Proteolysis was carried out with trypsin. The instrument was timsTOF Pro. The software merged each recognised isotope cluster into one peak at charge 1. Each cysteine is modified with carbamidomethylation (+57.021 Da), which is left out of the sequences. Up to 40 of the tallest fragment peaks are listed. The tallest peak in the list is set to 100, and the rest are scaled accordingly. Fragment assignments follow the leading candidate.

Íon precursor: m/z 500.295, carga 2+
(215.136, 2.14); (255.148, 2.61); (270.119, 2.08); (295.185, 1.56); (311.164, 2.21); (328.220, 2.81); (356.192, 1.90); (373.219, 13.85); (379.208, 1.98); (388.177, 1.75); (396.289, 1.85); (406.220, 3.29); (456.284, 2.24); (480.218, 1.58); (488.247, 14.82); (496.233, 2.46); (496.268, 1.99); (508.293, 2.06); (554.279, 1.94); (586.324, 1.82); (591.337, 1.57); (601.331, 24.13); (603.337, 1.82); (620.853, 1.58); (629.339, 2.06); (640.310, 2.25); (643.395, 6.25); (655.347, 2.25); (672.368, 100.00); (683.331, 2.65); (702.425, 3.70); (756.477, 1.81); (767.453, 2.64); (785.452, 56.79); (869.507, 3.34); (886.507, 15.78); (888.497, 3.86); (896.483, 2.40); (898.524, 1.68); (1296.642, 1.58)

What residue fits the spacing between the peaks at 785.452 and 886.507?
The spacing comes out at 101.055. That corresponds to threonine (T), residue mass 101.048.

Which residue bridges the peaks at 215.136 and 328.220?
Difference 113.084, in line with leucine or isoleucine (L/I) (residue mass 113.084).

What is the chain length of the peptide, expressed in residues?
It contains 9 residues.

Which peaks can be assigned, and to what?
601.331 [y5] | 672.368 [y6] | 785.452 [y7] | 886.507 [y8] | 215.136 [b2] | 328.220 [b3] | 655.347 [y6-NH3] | 767.453 [y7-H2O]

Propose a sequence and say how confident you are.
1) ITLATPLDR: 95%